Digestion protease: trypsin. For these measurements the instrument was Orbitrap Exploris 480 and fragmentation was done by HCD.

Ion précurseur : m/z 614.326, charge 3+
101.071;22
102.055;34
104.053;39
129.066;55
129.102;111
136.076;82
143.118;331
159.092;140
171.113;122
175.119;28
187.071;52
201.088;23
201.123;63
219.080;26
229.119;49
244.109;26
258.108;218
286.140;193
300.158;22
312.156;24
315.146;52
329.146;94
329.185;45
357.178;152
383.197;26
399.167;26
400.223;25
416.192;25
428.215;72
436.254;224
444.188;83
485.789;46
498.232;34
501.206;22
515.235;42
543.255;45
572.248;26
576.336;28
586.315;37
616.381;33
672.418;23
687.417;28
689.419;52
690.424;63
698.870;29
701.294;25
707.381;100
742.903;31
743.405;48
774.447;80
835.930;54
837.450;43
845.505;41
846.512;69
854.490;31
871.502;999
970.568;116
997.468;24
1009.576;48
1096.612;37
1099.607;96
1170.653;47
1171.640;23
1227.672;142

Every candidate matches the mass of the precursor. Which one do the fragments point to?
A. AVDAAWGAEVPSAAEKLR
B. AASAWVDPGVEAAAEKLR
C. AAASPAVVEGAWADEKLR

A, AVDAAWGAEVPSAAEKLR. b and y ions matched to peaks: 18 for A, 3 for B and 1 for C.

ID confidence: 0.99
Fragment ions: y8 at 871.502, a2 at 143.118, y8²⁺ at 436.254, DAA internal at 258.108, b3 at 286.140, b4 at 357.178, y12 at 1227.672, W immonium at 159.092, b2 at 171.113, y9 at 970.568, y13²⁺ at 707.381, y10 at 1099.607, DAAW internal at 444.188, y7 at 774.447, b5 at 428.215, EV-CO internal at 201.123, GA internal at 129.066, y16²⁺ at 835.930, DA internal at 187.071, AWG internal at 315.146, EV internal at 229.119, y14²⁺ isotope at 743.405, y11 at 1170.653, y9²⁺ at 485.789, a4 at 329.185, E immonium at 102.055, y5 at 616.381, y14²⁺ at 742.903, y13-NH3²⁺ at 698.870, y1 at 175.119, y6 at 687.417, WG internal at 244.109, a5 at 400.223, AE internal at 201.088, AEV internal at 300.158, GA-CO internal at 101.071